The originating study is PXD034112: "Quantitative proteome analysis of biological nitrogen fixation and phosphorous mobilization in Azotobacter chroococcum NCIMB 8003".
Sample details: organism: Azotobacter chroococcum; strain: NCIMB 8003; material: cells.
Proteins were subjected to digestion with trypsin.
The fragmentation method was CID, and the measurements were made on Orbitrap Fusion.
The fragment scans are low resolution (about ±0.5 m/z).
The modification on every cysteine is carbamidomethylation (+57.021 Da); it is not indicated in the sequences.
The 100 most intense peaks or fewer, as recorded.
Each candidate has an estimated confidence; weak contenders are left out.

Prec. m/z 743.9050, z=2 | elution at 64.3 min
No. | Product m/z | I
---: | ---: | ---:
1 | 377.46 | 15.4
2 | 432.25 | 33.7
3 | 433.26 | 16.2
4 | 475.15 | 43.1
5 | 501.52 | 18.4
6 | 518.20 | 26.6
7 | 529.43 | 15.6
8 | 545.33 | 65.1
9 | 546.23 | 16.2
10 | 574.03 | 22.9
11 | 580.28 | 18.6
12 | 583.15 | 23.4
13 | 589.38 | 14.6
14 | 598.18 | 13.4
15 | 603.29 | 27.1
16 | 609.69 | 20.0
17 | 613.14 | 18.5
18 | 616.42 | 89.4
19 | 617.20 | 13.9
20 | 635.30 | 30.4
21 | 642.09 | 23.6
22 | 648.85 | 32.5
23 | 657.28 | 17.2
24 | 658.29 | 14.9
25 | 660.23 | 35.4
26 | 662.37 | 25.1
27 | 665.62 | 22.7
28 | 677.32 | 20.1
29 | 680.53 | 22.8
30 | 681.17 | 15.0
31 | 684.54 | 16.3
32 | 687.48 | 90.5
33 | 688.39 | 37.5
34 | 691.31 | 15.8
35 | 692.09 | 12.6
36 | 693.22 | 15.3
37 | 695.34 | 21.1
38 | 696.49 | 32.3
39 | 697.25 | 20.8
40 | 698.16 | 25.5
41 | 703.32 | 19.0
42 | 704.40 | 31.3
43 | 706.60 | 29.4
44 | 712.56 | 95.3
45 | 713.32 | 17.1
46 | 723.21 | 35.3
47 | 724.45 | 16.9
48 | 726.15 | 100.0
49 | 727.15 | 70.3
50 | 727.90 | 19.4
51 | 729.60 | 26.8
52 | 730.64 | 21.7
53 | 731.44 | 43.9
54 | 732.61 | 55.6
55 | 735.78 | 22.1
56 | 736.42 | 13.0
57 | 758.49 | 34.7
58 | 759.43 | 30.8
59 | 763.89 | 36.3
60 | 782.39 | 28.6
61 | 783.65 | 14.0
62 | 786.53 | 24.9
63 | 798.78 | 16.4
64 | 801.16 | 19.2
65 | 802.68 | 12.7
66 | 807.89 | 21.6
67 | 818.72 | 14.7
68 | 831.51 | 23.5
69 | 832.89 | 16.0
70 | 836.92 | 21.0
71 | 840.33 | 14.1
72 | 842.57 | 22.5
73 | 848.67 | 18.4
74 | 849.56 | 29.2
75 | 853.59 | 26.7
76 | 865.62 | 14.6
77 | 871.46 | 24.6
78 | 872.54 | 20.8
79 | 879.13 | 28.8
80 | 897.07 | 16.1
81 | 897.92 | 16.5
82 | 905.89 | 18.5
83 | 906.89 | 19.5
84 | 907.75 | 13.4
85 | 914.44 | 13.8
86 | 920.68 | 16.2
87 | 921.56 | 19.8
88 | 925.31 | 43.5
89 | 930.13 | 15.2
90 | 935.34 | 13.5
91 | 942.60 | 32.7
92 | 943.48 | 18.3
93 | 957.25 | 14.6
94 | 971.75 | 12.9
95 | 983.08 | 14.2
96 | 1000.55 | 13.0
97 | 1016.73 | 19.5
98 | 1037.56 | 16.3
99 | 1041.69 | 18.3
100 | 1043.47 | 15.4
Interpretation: SLSAQELAAALQER
Confidence: 0.95
Mass error: +11.2 ppm
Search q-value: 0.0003
Assigned peaks: y3 = 432.25; y4 = 545.33; y5 = 616.42; y6 = 687.48; y7 = 758.49; y9 = 1000.55; b10 = 942.60; y8-H2O or b9-H2O = 853.59; b9 or y8 = 871.46; y4 isotope = 546.23; y6 isotope = 688.39; b10 isotope = 943.48